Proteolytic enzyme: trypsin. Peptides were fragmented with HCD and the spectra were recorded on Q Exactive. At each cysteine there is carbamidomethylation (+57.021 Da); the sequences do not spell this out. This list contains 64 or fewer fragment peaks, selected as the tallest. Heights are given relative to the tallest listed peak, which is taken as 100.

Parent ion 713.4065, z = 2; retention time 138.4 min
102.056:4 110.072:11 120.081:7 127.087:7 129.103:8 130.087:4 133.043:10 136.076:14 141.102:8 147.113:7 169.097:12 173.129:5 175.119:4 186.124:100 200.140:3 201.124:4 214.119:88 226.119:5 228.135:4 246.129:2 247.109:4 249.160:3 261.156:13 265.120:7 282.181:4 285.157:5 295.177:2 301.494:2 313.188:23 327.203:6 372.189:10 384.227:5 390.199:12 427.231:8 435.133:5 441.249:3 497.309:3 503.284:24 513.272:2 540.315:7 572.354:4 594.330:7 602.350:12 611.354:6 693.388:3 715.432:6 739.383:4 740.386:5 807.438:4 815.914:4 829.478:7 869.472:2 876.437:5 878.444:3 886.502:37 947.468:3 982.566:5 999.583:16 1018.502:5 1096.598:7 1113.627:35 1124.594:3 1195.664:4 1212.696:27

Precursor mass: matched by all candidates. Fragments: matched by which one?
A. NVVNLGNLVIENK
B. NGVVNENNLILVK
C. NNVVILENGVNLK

A: NVVNLGNLVIENK. Matched b and y fragment ions: 15 for A, 1 for B and 5 for C.

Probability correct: 0.99
Annotated peaks:
102.056: E immonium
129.103: y1-H2O
130.087: y1-NH3
147.113: y1
186.124: a2
200.140: internal-NL-CO
214.119: b2
228.135: internal-NL
261.156: y2
285.157: internal-NLG
295.177: b3-H2O
313.188: b3
327.203: internal-VNL
372.189: y3-H2O
384.227: internal-VNLG
390.199: y3
427.231: b4
503.284: y4
540.315: b5
602.350: y5
715.432: y6
807.438: b8-NH3
829.478: y7
869.472: y8-NH3
886.502: y8
982.566: y9-NH3
999.583: y9
1096.598: y10-NH3
1113.627: y10
1195.664: y11-NH3
1212.696: y11